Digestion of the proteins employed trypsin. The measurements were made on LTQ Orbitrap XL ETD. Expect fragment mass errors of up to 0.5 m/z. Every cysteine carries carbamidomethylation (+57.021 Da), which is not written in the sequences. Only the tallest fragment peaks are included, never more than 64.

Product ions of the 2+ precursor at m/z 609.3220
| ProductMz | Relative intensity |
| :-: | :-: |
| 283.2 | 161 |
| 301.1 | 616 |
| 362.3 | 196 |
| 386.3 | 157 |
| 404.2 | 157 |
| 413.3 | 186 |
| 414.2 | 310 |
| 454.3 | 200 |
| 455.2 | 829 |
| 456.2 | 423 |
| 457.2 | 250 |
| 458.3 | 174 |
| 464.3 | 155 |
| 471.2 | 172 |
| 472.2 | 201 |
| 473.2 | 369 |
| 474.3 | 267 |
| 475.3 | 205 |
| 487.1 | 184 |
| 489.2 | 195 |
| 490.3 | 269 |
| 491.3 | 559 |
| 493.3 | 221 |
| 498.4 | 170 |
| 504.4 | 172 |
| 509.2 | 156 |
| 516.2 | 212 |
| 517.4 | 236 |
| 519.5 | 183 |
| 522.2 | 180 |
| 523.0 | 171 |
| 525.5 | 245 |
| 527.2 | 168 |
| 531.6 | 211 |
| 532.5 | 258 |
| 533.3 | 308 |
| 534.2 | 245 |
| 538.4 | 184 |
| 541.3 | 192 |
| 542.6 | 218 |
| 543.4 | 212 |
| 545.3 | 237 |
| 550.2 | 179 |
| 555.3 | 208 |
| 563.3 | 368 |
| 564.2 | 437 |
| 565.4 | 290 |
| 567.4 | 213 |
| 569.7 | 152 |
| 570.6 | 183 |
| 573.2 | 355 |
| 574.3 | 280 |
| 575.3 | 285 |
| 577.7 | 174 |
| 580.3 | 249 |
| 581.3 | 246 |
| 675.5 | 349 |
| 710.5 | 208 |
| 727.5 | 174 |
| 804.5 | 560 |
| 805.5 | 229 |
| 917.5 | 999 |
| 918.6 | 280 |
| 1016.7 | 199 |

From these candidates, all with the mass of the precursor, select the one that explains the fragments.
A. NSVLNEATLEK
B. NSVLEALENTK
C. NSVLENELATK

Selected: B, NSVLEALENTK. Ion types: b and y; matched: 7 for A, 11 for B and 8 for C.

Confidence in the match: 99%
Fragment annotation: y8 at 917.5 | b3 at 301.1 | y7 at 804.5 | y4 at 491.3 | y6 at 675.5 | b4 at 414.2 | y8 13C at 918.6 | y7 13C at 805.5 | b7-NH3 at 710.5 | y9 at 1016.7 | y3 at 362.3 | b7 at 727.5 | b3-H2O at 283.2 | a4 at 386.3